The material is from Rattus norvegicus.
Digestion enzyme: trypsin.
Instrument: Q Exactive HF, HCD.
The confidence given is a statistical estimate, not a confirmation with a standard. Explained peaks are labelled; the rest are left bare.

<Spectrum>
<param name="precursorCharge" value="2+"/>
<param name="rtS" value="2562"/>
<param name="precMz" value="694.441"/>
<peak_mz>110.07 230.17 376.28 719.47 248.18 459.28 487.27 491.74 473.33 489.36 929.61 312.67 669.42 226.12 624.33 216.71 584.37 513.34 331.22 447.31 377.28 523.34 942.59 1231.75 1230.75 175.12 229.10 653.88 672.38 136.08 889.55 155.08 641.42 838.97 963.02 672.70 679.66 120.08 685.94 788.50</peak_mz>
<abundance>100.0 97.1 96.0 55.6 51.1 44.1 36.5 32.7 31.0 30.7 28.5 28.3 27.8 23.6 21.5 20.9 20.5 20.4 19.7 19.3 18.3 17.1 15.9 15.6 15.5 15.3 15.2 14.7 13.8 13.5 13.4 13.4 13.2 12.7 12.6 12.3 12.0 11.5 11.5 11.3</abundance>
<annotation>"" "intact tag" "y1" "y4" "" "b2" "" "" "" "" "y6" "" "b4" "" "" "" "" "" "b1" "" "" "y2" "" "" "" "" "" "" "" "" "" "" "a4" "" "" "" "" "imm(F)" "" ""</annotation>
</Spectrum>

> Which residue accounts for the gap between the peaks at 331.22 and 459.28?
Measured gap 128.06 versus residue mass 128.06: a match to glutamine (Q).

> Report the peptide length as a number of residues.
Length: 8 residues.

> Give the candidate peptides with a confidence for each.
{"[TMT6plex]-TQPIPVFK[TMT6plex]": "very strong, 98%"}

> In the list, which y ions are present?
y1, y2, y4 and y6.

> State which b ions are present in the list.
b1, b2 and b4.

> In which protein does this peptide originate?
Round spermatid basic protein 1 (Rsbn1, D4A1U7), residues 767 to 774.

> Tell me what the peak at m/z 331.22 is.
m/z 331.22 represents b1, namely the first residue (T), charge 1+.